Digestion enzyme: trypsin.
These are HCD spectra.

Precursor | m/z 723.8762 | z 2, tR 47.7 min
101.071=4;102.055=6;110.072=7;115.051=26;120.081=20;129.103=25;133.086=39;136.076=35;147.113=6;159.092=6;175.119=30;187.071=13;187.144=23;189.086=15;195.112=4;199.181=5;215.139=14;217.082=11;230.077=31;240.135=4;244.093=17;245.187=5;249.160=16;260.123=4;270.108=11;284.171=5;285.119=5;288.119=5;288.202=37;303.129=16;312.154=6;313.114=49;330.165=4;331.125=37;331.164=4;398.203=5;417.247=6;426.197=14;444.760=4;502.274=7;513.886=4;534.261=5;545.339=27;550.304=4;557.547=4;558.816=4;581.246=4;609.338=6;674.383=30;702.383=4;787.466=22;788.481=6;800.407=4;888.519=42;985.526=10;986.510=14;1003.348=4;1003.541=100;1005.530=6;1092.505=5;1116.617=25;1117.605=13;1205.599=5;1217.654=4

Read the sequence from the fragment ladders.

Neutral mass 1445.738 Da (precursor m/z 723.8762, 2+).

y series, read from the C-terminus, starting from water plus a proton (19.018):
y1 175.119: +156.101 = R
y2 288.202: +113.083 = L/I
y3 417.247: +129.045 = E
y4 545.339: +128.092 = K
y5 674.383: +129.044 = E
y6 787.466: +113.083 = L/I
y7 888.519: +101.053 = T
y8 1003.541: +115.022 = D
y9 1116.617: +113.076 = L/I
Last y ion to whole peptide (MH+): 330.13 = an unread stretch

b-ion series, N-terminus onward, starting at 1.007 (a proton):
b 115.051: +114.044 = possibly N, or G + G
b 230.077: +115.026 = D
b 331.125: +101.048 = T

Together the steps give <gap 114.044>DTLDTLEKELR, with each open stretch written as its mass. L stands for leucine or isoleucine, which have the same mass.

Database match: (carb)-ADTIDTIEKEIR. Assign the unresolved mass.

(carb)-A weighs 114.043, for the gap of 114.044.
Peptide mass: 1445.736 Da (calculated).

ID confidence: 0.99
Fragment ions:
102.06 → imm. E
115.05 → b1
175.12 → y1
187.14 → internal-TI-CO
189.09 → internal-DT-CO
215.14 → internal-TI
217.08 → internal-DT
230.08 → b2
288.20 → y2
303.13 → a3
312.15 → internal-DTI-H2O
313.11 → b3-H2O
330.17 → internal-DTI
331.13 → b3
417.25 → y3
426.20 → b4-H2O
444.76 → y7²⁺
502.27 → y8²⁺
545.34 → y4
550.30 → y9-NH3²⁺
558.82 → y9²⁺
609.34 → y10²⁺
674.38 → y5
787.47 → y6
888.52 → y7
985.53 → y8-H2O
986.51 → y8-NH3
1003.54 → y8
1116.62 → y9